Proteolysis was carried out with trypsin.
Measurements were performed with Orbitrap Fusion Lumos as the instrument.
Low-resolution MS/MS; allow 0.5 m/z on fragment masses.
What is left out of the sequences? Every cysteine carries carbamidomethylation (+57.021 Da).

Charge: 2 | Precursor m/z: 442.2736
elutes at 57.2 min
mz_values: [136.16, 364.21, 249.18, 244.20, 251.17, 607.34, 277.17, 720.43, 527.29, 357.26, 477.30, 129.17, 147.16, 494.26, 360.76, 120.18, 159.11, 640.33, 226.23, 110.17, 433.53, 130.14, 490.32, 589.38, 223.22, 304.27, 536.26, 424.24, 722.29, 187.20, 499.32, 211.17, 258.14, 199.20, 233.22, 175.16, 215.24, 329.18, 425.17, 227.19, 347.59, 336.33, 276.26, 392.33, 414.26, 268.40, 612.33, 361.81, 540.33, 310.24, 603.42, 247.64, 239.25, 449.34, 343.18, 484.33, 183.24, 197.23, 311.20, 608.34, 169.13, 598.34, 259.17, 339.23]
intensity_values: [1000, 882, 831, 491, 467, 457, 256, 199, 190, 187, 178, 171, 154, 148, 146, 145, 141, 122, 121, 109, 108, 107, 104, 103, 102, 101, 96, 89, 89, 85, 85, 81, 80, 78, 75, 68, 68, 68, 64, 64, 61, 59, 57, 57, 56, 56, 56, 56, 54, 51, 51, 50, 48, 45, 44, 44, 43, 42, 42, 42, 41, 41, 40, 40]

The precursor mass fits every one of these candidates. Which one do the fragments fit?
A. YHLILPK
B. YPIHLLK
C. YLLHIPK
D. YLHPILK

Choice C (YLLHIPK).

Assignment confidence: high
Marked peaks:
mz,ion
249.18,a2
244.20,y2
607.34,y5
277.17,b2
720.43,y6
527.29,b4
357.26,y3
477.30,y4-NH3
129.17,y1-H2O
147.16,y1
494.26,y4
360.76,y6++
640.33,b5
226.23,y2-H2O
110.17,immonium H
433.53,precursor-H2O++
589.38,y5-H2O
304.27,y5++
499.32,a4
612.33,a5
247.64,y4++
608.34,y5 13C
339.23,y3-H2O